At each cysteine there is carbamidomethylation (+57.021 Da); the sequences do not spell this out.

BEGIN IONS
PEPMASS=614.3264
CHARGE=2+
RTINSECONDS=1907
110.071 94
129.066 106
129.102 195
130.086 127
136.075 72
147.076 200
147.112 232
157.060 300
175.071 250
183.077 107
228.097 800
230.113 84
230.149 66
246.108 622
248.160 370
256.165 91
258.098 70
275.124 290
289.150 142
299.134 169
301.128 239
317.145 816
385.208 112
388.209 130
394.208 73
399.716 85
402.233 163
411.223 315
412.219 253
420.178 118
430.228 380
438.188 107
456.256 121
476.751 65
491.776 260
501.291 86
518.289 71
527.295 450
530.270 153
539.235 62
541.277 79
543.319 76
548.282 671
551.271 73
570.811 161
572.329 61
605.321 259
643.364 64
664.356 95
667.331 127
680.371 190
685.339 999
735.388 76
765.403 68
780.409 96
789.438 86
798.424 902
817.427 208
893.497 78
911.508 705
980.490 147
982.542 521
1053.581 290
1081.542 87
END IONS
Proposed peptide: SSAALIHHYTK (confidence 99%)
PTMs: none | Backbone bonds with an ion: 10 of 10 | Residues the ladder does not order: none
Explained peaks:
685.339  y5
798.424  y6
317.145  b4
228.097  b3-H2O
911.508  y7
548.282  y4
246.108  b3
982.542  y8
527.295  y9^2+
430.228  b5
248.160  y2
411.223  y3
157.060  b2-H2O
275.124  internal HH
1053.581  y9
491.776  y8^2+
605.321  prec-H2O^2+
412.219  b5-H2O
175.071  b2
301.128  internal HY
147.112  y1
817.427  b8
147.076  a2
129.102  y1-H2O
680.371  b7
299.134  b4-H2O
402.233  a5
570.811  y10^2+
530.270  y4-H2O
980.490  b9
289.150  a4
388.209  internal IHH
667.331  y5-H2O
130.086  y1-NH3
456.256  y7^2+
438.188  internal HHY
780.409  y6-H2O
110.071  immonium H
256.165  internal AAL
1081.542  b10
501.291  internal LIHH
789.438  a8
399.716  y6^2+
230.113  internal SAA
541.277  b10^2+
893.497  y7-H2O
551.271  internal IHHY
136.075  immonium Y
518.289  y9-H2O^2+
230.149  y2-H2O
539.235  internal HHYT

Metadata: Material from Homo sapiens was analysed. Dissociation method: HCD.